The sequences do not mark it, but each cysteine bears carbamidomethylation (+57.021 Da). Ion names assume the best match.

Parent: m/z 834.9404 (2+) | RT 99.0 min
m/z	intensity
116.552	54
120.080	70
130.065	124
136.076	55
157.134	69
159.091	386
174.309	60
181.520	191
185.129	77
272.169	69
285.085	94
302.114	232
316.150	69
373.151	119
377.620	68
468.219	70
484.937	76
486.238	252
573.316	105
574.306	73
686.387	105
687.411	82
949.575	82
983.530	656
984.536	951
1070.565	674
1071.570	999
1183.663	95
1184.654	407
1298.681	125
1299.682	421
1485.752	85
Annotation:
mz,ion
1070.565,y10
983.530,y9
159.091,imm. W
486.238,b4
1298.681,y12
373.151,int(AWD)
573.316,y5
686.387,y6
1183.663,y11
185.129,b2
120.080,imm. F
468.219,b4-H2O
316.150,int(DIS)
272.169,y2
157.134,a2
Peptide: LAWDISPAEIGPFPR
Confidence: 0.99
Modifications: none | Elemental formula: C79H117N19O21 | Mass error: -0.5 ppm | Explained intensity: 42% | From protein: Chorein N-terminal domain-containing protein (TGME49_291180, S8F0C5) | Residues: 3403-3417 | Organism: Toxoplasma gondii | Observed mass: 1667.866 Da | Order not fixed by the main ion series: L1-A2, P7-E9, G11-F13, P14-R15

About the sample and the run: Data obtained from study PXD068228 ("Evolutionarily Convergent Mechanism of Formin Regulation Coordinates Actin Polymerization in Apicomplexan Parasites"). Taxon: Toxoplasma gondii ME49. The sample: strain: ME49; extract: in-gel tryptic digest. Digested with trypsin. Run on Orbitrap Eclipse.